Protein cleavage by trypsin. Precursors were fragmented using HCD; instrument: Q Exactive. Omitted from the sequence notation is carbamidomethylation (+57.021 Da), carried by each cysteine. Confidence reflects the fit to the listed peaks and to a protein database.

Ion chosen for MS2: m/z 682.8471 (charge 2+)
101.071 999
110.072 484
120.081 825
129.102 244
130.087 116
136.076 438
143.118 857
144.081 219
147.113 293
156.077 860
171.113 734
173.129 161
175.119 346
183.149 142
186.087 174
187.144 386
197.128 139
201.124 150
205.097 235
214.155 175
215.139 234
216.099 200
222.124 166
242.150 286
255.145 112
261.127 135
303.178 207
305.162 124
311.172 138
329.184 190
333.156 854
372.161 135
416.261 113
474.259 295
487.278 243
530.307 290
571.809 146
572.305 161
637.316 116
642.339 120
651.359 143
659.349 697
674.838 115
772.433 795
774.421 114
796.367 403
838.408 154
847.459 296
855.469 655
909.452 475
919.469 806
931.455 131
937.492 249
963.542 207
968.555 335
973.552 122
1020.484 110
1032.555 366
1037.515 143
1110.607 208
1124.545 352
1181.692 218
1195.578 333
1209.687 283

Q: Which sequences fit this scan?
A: FGQIM[Oxidation]IENLQR
Match probability: 90%
Next best: -

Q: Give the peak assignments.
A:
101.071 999 Imm-Q
110.072 484 unassigned
120.081 825 Imm-F
129.102 244 unassigned
130.087 116 unassigned
136.076 438 unassigned
143.118 857 unassigned
144.081 219 unassigned
147.113 293 unassigned
156.077 860 unassigned
171.113 734 unassigned
173.129 161 unassigned
175.119 346 y1
183.149 142 unassigned
186.087 174 unassigned
187.144 386 unassigned
197.128 139 unassigned
201.124 150 unassigned
205.097 235 b2
214.155 175 unassigned
215.139 234 unassigned
216.099 200 unassigned
222.124 166 unassigned
242.150 286 unassigned
255.145 112 unassigned
261.127 135 unassigned
303.178 207 y2
305.162 124 a3
311.172 138 unassigned
329.184 190 unassigned
333.156 854 b3
372.161 135 unassigned
416.261 113 y3
474.259 295 unassigned
487.278 243 unassigned
530.307 290 y4
571.809 146 y9-H2O++
572.305 161 unassigned
637.316 116 unassigned
642.339 120 unassigned
651.359 143 unassigned
659.349 697 y5
674.838 115 unassigned
772.433 795 y6
774.421 114 unassigned
796.367 403 unassigned
838.408 154 unassigned
847.459 296 unassigned
855.469 655 y7-CH4SO
909.452 475 unassigned
919.469 806 y7
931.455 131 unassigned
937.492 249 unassigned
963.542 207 unassigned
968.555 335 y8-CH4SO
973.552 122 unassigned
1020.484 110 unassigned
1032.555 366 y8
1037.515 143 unassigned
1110.607 208 unassigned
1124.545 352 unassigned
1181.692 218 unassigned
1195.578 333 unassigned
1209.687 283 unassigned

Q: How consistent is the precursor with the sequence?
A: A theoretical m/z of 682.8532 puts the error at -8.9 ppm.

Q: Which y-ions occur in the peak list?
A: y1, y2, y3, y4, y5, y6, y7 and y8.

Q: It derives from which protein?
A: Leucine carboxyl methyltransferase 1 (LCMT1, A0A8V0Z6U8, Gallus gallus), residues 232 to 242.